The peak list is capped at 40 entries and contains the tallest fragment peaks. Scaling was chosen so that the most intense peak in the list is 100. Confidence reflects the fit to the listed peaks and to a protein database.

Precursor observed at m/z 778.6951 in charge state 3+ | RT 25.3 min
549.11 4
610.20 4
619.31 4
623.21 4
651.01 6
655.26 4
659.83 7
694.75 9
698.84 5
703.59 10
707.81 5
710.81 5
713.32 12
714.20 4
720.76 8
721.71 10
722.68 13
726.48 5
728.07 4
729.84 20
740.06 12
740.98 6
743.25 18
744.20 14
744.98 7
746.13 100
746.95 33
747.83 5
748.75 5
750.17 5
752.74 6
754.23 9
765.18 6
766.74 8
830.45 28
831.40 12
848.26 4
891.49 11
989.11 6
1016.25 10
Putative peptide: VAASGS(+79.97)PGKSSTHASVSPASEPSR
ID confidence: 60%
Alternative assignments: VAAS(+79.97)GSPGKSSTHASVSPASEPSR (20%)
Taxon: Mus musculus
What each peak is for the leading candidate:
y7+ 743.25
y8+ 830.45
y10+ 1016.25
y18++ 891.49
b14++ 659.83
b16++ 752.74
b23+++ 720.76
b15++ or b16-H3PO4++ 703.59
parent-H3PO4+++ 746.13

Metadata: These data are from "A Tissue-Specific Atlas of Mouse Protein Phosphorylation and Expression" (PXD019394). Derived from Mus musculus. Protease used: trypsin. Which instrument and fragmentation? LTQ Orbitrap and CID. The fragment scans are low resolution (about ±0.5 m/z).